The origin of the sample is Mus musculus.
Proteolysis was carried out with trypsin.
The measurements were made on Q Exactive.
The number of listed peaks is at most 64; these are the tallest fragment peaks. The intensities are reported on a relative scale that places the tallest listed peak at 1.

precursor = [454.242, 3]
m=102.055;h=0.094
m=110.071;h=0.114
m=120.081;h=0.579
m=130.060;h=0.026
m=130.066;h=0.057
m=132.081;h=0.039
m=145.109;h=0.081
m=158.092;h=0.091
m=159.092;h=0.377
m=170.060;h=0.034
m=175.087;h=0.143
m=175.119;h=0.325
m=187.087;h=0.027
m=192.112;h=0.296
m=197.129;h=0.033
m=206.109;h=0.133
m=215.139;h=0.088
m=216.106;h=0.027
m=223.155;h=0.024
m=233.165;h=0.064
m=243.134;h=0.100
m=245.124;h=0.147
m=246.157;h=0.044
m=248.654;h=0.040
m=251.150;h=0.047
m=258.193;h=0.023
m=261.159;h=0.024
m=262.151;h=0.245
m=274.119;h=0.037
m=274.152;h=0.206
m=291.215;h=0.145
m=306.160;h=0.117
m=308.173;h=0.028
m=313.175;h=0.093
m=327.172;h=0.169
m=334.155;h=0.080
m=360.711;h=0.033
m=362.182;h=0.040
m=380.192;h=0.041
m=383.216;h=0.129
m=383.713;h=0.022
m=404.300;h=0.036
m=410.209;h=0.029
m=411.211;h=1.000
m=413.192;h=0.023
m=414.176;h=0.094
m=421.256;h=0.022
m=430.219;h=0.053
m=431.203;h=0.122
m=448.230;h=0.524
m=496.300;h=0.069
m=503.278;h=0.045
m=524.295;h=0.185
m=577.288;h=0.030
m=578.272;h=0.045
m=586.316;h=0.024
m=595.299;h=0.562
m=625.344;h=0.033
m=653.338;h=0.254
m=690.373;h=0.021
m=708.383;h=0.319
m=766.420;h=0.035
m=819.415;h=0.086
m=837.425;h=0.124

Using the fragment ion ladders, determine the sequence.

The uncharged mass of the precursor at m/z 454.242 (3+) is 1359.704 Da.

y ladder from the C-terminus, baseline water + proton = 19.018:
y1 175.119: +156.101 = R
y2 262.151: +87.032 = S
y3 448.230: +186.079 = W
y4 595.299: +147.069 = F
y5 708.383: +113.084 = L/I
y6 837.425: +129.042 = E
From the last y ion up to MH+: 523.29 = an unassigned stretch

b-ion ladder, read starting at the N-terminus, from a single proton (1.007):
b1 274.152: +273.145 = E with the terminal +144.10
b2 411.211: +137.059 = H
b3 524.295: +113.084 = L/I
b4 653.338: +129.043 = E
b5 766.420: +113.082 = L/I

The spectrum matches (+144.10)-EHLELFWSR, whose calculated mass is 1359.706 Da. The masses do not tell L from I, so that choice is not read from the ladders.

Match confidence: 0.99
Identified fragments: imm(E) = 102.055, imm(H) = 110.071, imm(F) = 120.081, cleaved tag = 145.109, y1-17 = 158.092, imm(W) = 159.092, y1 = 175.119, b2^2 = 206.109, int(LE-28) = 215.139, y3-17^2 = 216.106, int(HL-28) = 223.155, int(LF-28) = 233.165, int(LE) = 243.134, y2-17 = 245.124, a1 = 246.157, int(HL) = 251.150, int(LF) = 261.159, y2 = 262.151, int(WS) = 274.119, b1 = 274.152, int(FW-28) = 306.160, b4^2 = 327.172, int(FW) = 334.155, int(HLE-18) = 362.182, int(HLE) = 380.192, a2 = 383.216, b5^2 = 383.713, y6-18^2 = 410.209, b2 = 411.211, y3-18 = 430.219, y3-17 = 431.203, y3 = 448.230, a3 = 496.300, b3 = 524.295, y4-18 = 577.288, y4-17 = 578.272, y4 = 595.299, a4 = 625.344, b4 = 653.338, y5-18 = 690.373, y5 = 708.383, b5 = 766.420, y6-18 = 819.415, y6 = 837.425